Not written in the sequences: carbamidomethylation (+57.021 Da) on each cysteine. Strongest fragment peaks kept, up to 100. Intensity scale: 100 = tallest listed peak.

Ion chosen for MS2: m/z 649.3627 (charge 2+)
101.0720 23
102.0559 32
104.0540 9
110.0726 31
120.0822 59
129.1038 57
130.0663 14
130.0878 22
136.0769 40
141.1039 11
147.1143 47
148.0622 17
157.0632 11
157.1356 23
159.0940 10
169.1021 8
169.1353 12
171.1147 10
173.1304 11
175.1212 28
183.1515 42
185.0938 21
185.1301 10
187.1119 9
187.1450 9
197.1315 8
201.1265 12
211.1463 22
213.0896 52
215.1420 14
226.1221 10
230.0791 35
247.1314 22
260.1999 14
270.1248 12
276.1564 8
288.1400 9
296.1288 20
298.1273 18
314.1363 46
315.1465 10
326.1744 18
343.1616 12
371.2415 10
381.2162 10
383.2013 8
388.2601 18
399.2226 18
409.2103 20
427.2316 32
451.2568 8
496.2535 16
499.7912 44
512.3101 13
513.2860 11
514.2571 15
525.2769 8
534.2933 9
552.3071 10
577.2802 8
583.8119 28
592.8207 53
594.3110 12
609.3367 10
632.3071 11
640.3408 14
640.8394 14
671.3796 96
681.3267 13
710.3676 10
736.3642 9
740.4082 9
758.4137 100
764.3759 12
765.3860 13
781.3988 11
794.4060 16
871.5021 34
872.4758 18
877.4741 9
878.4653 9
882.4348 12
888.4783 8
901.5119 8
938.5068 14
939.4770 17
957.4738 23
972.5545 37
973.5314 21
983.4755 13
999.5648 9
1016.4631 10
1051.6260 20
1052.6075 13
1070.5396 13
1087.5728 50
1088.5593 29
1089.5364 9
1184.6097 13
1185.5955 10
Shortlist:
* LPDTLSPADQLK (confidence 0.99)
Formula: C57H96N14O20; Calculated monoisotopic mass: 1296.6925 Da; Error: +14.1 ppm; Backbone bonds with an ion: 9 of 11; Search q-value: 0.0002; Taxon: Homo sapiens; Observed mass: 1296.711 Da; Specificity: one end was not made by the enzyme; Order taken from the database: P7-D9
Assigned peaks:
101.0720: Imm-Q
129.1038: y1-H2O
130.0878: y1-NH3
147.1143: y1
183.1515: a2
211.1463: b2
260.1999: y2
296.1288: PDT-H2O internal
314.1363: PDT internal
326.1744: b3
388.2601: y3
409.2103: b4-H2O
514.2571: PDTLS internal
583.8119: y11-H2O^2+
592.8207: y11^2+
609.3367: b6-H2O
671.3796: y6
740.4082: y7-H2O
758.4137: y7
871.5021: y8
972.5545: y9
1070.5396: y10-NH3
1087.5728: y10

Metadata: Source species: Homo sapiens. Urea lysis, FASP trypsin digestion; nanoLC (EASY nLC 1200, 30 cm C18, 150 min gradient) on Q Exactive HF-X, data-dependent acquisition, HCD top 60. Recorded for this sample: strain: HK-2; material: cells. Digested with trypsin. Note that fragmentation was by HCD.